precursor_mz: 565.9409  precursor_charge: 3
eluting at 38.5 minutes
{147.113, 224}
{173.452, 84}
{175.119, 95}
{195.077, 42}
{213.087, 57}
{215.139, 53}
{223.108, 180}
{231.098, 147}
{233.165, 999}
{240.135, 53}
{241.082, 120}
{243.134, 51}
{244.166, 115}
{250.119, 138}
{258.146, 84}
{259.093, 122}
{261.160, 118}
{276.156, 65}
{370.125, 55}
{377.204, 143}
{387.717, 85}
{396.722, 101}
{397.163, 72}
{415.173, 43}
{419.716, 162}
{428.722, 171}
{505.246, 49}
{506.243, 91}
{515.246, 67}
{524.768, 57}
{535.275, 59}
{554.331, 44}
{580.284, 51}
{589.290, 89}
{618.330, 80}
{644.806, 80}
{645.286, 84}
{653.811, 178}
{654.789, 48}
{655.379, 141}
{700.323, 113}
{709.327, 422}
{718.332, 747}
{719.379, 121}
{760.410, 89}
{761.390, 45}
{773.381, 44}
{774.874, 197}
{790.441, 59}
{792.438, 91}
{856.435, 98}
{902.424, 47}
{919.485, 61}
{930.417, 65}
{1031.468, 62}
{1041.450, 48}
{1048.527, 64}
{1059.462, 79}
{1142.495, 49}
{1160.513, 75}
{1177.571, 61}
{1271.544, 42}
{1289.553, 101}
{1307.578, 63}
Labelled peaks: 147.113 [y1 +K]; 276.156 [y2 +E]; 377.204 [y3 +T]; 506.243 [y4 +E]; 790.441 [y6 +RK]; 919.485 [y7 +E]; 1048.527 [y8 +E]; 524.768 [y8^2]; 1177.571 [y9 +E]; 589.290 [y9^2]; 653.811 [y10^2 +E]; 718.332 [y11^2 +E]; 774.874 [y12^2 +I]; 261.160 [b2 +FI]; 258.146 [y2-H2O]; 580.284 [y9-H2O^2]; 644.806 [y10-H2O^2]; 709.327 [y11-H2O^2]; 233.165 [a2]; 213.087 [internal ET-H2O]; 215.139 [internal IE-CO]; 231.098 [internal ET]; 241.082 [internal EE-H2O]; 243.134 [internal IE]; 259.093 [internal EE]
Assignment: FIEEEEERKETEK
Assignment confidence: 0.99
PTMs: none; Elemental formula: C72H114N18O29; Theoretical neutral mass: 1694.7999 Da; Matched intensity: 58%; From protein: Phosphoheptose isomerase (gmhA, Q8R6A2); Stretches of unproven order: R8-K9

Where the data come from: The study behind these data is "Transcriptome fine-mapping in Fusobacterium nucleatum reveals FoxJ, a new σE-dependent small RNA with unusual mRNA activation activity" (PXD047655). Species sampled: Fusobacterium nucleatum subsp. nucleatum ATCC 23726. Sample details: strain: ATCC 23726; material: cells; genome: NZ_CP028109.1. The protease used was trypsin. Peptides were fragmented with HCD and the spectra were recorded on Orbitrap Fusion.